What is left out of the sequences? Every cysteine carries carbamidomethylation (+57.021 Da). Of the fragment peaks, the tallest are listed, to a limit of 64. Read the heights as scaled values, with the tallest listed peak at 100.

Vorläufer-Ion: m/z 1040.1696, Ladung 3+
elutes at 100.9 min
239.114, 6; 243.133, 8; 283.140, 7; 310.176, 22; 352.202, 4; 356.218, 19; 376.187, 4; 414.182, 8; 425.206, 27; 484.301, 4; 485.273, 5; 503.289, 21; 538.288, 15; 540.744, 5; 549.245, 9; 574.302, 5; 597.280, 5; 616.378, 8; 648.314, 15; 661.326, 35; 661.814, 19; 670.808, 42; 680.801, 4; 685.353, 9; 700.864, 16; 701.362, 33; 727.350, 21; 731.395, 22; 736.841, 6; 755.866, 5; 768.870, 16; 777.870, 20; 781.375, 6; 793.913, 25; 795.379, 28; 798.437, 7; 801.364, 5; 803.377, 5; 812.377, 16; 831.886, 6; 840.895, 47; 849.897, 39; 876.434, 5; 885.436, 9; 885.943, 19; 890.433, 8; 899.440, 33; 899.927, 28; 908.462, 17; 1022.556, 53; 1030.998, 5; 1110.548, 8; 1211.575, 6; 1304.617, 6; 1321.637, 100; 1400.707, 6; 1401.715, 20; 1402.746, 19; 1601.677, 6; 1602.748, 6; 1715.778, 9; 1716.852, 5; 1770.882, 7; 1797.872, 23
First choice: HTISDRDGESIELTSGVPNAMIFVQNCK
Confidence in the match: strong
Other candidates: none
Mods: only the fixed ones; Intensity explained: 55%; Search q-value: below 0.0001; Source protein: C-CAP/cofactor C-like domain-containing protein (NEMVEDRAFT_v1g242688, A7S3Z2); Species: Nematostella vectensis; Measured neutral mass: 3117.487 Da
Ions assigned: 549.25 y4, 648.31 y5, 795.38 y6, 908.46 y7, 1110.55 y9, 1321.64 y11, 661.33 y11^2, 239.11 b2, 352.20 b3, 1211.58 b11, 670.81 b12^2, 727.35 b13^2, 777.87 b14^2, 849.90 b16^2, 1797.87 b17, 899.44 b17^2, 1304.62 y11-NH3, 540.74 b10-H2O^2, 597.28 b11-H2O^2, 661.81 b12-H2O^2, 768.87 b14-H2O^2, 812.38 b15-H2O^2, 840.90 b16-H2O^2, 890.43 b17-H2O^2, 243.13 internal IE, 283.14 internal PNA, 356.22 internal IEL, 414.18 internal PNAM

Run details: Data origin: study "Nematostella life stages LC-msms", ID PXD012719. The sample under study is from Nematostella vectensis. Protease: trypsin. The peptide ions were fragmented by HCD; the mass spectrometer was Q Exactive.